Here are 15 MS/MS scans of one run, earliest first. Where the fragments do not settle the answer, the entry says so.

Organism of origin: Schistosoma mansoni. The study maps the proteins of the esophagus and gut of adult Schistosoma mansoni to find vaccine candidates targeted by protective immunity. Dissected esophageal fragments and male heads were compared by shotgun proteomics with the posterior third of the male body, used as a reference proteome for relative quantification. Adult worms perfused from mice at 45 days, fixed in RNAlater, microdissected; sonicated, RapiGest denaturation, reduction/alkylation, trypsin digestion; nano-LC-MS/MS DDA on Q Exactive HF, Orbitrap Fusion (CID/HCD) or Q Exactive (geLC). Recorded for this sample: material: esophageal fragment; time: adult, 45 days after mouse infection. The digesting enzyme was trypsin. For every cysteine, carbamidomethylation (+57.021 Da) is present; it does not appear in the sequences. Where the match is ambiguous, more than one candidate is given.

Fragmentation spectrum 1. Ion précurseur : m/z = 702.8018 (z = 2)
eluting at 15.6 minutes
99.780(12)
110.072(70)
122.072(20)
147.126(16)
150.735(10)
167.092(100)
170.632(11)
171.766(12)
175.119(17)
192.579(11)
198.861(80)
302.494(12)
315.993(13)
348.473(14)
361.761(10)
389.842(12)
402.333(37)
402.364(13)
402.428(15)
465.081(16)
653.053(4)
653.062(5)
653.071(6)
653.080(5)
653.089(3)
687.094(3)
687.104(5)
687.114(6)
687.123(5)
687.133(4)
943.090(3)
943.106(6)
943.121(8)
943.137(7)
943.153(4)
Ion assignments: -
Match: unknown

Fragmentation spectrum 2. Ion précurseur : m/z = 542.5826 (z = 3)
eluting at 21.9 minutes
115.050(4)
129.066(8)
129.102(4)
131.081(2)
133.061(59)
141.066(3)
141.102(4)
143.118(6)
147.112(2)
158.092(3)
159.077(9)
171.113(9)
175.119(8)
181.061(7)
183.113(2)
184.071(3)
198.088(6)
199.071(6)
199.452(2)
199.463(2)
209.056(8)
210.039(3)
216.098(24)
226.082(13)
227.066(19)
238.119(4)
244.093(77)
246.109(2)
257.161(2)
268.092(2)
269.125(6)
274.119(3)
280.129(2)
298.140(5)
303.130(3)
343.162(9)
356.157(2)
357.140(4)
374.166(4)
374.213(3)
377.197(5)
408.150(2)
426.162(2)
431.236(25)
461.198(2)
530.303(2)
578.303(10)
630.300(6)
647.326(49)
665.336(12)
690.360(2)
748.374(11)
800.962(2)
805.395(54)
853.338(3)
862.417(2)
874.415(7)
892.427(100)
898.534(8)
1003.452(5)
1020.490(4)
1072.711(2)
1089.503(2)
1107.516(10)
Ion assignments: 129.102 y1-H2O | 131.081 y2++ | 147.112 y1 | 226.082 b2-NH3 | 1089.503 b9
Match: NQLSHDEHKEM(ox)NK
Estimated confidence: 50%
Not ruled out: nothing close

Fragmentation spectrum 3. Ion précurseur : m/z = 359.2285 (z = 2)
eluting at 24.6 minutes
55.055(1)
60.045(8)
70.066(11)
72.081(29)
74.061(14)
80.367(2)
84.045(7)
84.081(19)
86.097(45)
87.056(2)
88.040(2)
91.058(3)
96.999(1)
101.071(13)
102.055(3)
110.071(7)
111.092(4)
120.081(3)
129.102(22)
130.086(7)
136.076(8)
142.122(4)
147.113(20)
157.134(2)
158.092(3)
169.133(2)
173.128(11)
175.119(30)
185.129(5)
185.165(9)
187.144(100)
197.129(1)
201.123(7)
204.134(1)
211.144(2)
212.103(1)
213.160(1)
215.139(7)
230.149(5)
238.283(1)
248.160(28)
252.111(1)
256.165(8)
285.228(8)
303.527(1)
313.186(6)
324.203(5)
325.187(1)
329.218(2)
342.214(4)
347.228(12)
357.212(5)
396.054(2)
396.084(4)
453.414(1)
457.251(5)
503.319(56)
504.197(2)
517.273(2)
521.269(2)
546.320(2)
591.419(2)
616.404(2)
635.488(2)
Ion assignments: 72.081 immonium V | 74.061 a1 | 84.081 immonium K-NH3 | 86.097 immonium L/I | 129.102 y1-H2O | 130.086 y1-NH3 | 147.113 y1 | 173.128 VT-CO internal | 187.144 a2 | 197.129 b2-H2O | 201.123 VT internal | 215.139 b2 | 230.149 y2-H2O | 248.160 y2 | 256.165 GVV internal | 329.218 y3-H2O | 347.228 y3 | 357.212 GVVT internal | 503.319 y5 | 616.404 y6
Match: TIGVVTK
Estimated confidence: 85%
Not ruled out: nothing close
Precursor error: -1.1 ppm

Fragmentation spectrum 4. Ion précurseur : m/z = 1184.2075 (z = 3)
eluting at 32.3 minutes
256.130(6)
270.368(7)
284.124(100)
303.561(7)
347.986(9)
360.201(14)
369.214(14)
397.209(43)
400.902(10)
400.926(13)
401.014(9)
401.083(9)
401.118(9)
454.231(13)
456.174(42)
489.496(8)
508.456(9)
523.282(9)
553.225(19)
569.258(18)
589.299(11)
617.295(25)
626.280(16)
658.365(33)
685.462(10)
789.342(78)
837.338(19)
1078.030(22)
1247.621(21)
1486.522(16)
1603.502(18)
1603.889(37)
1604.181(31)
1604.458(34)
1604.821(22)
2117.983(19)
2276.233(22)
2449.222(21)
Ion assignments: -
Match: not identified

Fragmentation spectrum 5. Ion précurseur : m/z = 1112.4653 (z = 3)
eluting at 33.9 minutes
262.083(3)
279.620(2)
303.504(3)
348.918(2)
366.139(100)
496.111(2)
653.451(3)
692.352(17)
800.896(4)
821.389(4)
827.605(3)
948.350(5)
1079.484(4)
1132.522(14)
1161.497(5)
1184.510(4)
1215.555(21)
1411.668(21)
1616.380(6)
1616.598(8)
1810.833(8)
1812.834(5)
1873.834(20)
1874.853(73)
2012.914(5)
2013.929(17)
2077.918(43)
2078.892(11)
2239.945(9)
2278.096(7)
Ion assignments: -
Match: no peptide assigned

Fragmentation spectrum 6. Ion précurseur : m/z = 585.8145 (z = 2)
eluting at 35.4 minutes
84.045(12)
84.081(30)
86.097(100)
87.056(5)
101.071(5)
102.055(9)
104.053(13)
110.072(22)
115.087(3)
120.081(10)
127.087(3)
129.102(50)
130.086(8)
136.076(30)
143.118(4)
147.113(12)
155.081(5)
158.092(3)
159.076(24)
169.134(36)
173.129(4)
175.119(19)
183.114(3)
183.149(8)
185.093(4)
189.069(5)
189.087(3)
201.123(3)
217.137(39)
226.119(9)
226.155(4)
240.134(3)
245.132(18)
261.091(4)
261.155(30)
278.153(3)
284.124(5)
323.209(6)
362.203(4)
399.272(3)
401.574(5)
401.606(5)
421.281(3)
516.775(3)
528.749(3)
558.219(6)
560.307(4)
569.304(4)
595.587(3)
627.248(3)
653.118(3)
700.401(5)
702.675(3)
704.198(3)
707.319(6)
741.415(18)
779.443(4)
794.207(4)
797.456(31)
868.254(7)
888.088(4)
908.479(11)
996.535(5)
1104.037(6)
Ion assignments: 84.045 immonium E-H2O | 84.081 immonium K-NH3 | 86.097 immonium L/I | 87.056 immonium N | 101.071 immonium Q | 102.055 immonium E | 104.053 immonium M | 129.102 y1-H2O | 130.086 y1-NH3 | 147.113 y1 | 217.137 a2 | 245.132 b2 | 362.203 y3 | 569.304 y5-H2O | 700.401 y6 | 779.443 y7-H2O | 797.456 y7 | 908.479 y8-H2O
Match: LMEPLPQNTK
Estimated confidence: 80%
Not ruled out: nothing close

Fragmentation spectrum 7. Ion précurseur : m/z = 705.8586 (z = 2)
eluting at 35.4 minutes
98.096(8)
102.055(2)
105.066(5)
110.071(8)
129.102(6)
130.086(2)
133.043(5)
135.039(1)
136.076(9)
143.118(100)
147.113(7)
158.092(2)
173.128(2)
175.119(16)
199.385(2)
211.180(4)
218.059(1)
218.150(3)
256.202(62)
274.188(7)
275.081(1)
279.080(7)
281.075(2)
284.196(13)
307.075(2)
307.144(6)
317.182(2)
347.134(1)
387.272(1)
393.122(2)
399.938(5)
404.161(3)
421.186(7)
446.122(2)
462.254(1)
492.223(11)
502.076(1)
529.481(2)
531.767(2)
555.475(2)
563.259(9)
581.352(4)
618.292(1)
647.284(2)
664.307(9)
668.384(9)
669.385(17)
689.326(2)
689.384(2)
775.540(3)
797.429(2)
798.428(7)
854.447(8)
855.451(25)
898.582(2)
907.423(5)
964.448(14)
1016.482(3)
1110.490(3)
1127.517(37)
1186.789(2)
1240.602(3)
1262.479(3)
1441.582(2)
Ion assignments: -
Match: not identified

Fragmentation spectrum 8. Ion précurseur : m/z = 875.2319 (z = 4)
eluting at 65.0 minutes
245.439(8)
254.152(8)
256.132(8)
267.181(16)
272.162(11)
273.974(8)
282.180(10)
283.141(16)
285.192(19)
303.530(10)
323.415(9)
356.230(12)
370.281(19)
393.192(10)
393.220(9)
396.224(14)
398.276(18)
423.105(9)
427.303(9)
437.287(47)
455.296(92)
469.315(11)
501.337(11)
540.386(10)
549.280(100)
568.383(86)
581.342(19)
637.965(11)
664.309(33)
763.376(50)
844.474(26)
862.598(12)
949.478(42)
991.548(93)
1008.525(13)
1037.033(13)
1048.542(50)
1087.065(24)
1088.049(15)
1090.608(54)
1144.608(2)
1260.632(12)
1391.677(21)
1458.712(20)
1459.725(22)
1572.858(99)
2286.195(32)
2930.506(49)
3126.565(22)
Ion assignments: -
Match: unknown

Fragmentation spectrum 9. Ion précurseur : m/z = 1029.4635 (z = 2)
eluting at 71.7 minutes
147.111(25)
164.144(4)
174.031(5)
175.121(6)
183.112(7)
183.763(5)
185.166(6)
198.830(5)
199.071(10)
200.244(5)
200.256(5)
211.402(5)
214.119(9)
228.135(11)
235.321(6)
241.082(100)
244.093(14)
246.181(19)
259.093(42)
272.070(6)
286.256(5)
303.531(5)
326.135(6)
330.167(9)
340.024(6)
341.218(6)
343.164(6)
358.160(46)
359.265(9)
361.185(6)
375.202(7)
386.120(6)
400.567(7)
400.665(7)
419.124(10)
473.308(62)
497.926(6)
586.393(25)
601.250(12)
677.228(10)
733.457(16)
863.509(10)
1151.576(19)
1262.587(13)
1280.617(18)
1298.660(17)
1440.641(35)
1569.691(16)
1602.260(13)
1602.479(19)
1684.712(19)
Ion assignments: -
Match: unknown

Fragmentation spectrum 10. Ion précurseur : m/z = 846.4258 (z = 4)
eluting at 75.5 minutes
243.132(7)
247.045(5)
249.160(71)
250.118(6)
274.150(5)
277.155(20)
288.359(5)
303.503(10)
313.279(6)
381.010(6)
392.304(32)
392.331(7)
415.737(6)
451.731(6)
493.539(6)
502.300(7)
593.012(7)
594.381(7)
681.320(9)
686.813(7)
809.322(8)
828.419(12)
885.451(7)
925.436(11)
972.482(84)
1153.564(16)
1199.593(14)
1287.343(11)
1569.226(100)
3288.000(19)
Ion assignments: 249.160 a2 | 277.155 b2 | 828.419 y6 | 885.451 y7 | 972.482 y8 | 1199.593 y10
Match: YITPEDLILHWKPPYDTTNISGYEVVYR
Estimated confidence: 60%
Not ruled out: nothing close

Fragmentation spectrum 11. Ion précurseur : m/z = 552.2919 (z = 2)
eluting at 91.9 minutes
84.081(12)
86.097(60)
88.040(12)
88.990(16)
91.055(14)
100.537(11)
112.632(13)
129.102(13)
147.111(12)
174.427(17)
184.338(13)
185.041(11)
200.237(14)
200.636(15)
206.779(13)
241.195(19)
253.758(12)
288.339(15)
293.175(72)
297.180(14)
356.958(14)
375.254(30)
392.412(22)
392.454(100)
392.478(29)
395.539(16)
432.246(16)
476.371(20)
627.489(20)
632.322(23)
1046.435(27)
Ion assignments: -
Match: no reliable match

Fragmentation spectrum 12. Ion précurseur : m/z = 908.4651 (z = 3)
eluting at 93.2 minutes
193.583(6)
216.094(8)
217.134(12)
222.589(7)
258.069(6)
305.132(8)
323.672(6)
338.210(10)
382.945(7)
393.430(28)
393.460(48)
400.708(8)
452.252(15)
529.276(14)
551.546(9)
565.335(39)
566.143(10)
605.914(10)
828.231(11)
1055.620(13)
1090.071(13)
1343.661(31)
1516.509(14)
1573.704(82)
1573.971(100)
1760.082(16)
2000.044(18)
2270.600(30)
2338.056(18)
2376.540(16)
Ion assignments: 338.210 b3 | 452.252 b4 | 565.335 b5 | 1343.661 y13
Match: (pyro)-QLLNLMGVPFVNAPGEAEAQCAVLAK
Estimated confidence: 60%
Not ruled out: nothing close

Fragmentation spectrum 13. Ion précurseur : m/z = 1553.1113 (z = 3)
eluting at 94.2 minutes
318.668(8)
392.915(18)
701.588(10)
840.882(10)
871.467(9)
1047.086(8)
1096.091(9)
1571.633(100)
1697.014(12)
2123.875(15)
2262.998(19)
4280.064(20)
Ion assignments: -
Match: unassigned

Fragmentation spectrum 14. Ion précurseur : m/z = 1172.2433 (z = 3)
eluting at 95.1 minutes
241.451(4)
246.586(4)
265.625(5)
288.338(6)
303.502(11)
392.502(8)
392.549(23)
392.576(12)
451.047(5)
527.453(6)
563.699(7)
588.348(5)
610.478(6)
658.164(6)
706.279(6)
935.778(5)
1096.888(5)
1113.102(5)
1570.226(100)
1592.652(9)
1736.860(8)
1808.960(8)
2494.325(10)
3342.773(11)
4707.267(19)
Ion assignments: -
Match: unassigned

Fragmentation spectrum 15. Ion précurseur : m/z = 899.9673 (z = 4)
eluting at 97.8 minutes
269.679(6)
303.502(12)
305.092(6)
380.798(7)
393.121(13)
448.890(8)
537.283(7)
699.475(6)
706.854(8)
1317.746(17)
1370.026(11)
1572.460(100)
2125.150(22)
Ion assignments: -
Match: unknown